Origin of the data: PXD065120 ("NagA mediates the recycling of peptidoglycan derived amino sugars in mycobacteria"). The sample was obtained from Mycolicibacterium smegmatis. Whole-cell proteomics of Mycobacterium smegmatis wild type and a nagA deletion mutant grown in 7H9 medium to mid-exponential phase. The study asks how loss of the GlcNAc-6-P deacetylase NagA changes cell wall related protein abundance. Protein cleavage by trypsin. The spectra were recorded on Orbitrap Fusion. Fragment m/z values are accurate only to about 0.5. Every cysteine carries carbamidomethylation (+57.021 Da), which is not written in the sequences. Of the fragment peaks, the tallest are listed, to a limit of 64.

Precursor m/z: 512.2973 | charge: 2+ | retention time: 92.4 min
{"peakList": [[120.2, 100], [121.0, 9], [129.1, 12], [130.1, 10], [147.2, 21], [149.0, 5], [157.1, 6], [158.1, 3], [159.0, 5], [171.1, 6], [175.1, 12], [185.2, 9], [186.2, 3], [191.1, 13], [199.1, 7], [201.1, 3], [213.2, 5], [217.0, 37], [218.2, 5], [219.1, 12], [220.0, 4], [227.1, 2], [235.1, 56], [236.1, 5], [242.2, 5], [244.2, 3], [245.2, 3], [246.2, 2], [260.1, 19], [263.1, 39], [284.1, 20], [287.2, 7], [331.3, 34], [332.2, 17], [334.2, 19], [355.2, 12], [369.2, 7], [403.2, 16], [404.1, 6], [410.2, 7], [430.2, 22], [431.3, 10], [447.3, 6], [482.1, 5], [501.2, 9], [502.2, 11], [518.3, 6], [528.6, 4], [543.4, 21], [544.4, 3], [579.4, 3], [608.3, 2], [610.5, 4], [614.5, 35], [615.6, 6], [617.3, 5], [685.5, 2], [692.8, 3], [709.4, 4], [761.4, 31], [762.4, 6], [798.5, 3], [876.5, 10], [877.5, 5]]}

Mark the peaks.
235.1 = a2 | 263.1 = b2 | 614.5 = y6 | 331.3 = y3 | 761.4 = y7 | 430.2 = y4 | 543.4 = y5 | 147.2 = y1 | 260.1 = y2 | 129.1 = y1-H2O | 876.5 = y8 | 410.2 = b3 | 762.4 = y7 13C | 615.6 = y6 13C | 242.2 = y2-H2O | 877.5 = b8 | 544.4 = y5 13C

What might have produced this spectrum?
FDFALVALK
Conf.: very strong

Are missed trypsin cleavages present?
Missed sites: 0.

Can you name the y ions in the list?
y1, y2, y3, y4, y5, y6, y7 and y8.